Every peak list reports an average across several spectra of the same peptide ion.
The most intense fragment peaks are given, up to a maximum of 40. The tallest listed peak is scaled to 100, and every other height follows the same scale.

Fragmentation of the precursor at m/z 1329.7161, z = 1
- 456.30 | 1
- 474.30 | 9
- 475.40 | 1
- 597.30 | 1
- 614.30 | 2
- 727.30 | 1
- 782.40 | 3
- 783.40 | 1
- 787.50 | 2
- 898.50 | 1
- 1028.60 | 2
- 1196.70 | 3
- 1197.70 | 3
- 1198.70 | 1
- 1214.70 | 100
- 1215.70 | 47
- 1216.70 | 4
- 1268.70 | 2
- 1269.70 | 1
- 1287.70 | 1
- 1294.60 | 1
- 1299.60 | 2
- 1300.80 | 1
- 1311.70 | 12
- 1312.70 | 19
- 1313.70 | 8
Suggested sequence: DWLQAIESVIR - almost certain
Molecular formula: C60H96N16O18
Theoretical neutral mass: 1328.7089 Da
Species: Escherichia coli
Stretches of unproven order: W2-A5, I6-E7, S8-R11
Explained peaks:
- 456.30 | 1 = unassigned
- 474.30 | 9 = y4
- 475.40 | 1 = y4 13C
- 597.30 | 1 = unassigned
- 614.30 | 2 = b5
- 727.30 | 1 = unassigned
- 782.40 | 3 = unassigned
- 783.40 | 1 = unassigned
- 787.50 | 2 = unassigned
- 898.50 | 1 = unassigned
- 1028.60 | 2 = unassigned
- 1196.70 | 3 = y10-H2O
- 1197.70 | 3 = y10-NH3
- 1198.70 | 1 = y10-NH3 13C
- 1214.70 | 100 = y10
- 1215.70 | 47 = y10 13C
- 1216.70 | 4 = unassigned
- 1268.70 | 2 = unassigned
- 1269.70 | 1 = unassigned
- 1287.70 | 1 = unassigned
- 1294.60 | 1 = unassigned
- 1299.60 | 2 = unassigned
- 1300.80 | 1 = unassigned
- 1311.70 | 12 = parent-H2O
- 1312.70 | 19 = parent-NH3
- 1313.70 | 8 = unassigned

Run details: In terms of species, the sample is from Escherichia coli. Fragmented by CID. Fragment tolerance: 0.5 m/z.